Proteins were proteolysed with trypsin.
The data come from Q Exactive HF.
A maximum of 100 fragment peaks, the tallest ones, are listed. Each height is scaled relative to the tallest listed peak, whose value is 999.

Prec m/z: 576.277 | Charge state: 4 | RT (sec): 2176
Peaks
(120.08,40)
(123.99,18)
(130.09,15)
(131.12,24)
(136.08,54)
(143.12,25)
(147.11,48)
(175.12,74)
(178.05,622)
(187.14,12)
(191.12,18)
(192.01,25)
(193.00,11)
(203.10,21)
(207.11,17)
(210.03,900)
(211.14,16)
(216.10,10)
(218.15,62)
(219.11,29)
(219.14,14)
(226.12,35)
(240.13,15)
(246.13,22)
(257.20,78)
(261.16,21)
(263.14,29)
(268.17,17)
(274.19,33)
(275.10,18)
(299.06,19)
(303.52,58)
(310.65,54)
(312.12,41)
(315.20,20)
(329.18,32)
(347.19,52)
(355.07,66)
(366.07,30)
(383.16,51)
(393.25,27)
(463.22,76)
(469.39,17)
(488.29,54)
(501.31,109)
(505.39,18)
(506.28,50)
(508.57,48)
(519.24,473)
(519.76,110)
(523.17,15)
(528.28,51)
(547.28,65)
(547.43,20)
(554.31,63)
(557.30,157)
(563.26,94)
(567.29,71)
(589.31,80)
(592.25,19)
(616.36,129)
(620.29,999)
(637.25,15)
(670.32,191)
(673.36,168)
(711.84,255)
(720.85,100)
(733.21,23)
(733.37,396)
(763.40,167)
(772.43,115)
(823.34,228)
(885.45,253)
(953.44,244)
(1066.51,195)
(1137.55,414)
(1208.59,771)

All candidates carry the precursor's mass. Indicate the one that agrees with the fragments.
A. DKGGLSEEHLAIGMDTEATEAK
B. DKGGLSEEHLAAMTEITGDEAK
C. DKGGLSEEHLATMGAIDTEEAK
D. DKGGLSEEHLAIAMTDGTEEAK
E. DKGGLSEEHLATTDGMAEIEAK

Select B (DKGGLSEEHLAAMTEITGDEAK). The b and y ion matches total 6 for A, 13 for B, 6 for C, 6 for D and 8 for E.

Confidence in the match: 0.99
Fragment ions: 130.09 is y1-NH3, 147.11 is y1, 218.15 is y2, 226.12 is b2-H2O, 310.65 is y6^2, 329.18 is y3-H2O, 347.19 is y3, 519.24 is y5, 620.29 is y6, 670.32 is b13^2, 711.84 is b14-H2O^2, 720.85 is b14^2, 733.37 is y7, 953.44 is b9, 1066.51 is b10, 1137.55 is b11, 1208.59 is b12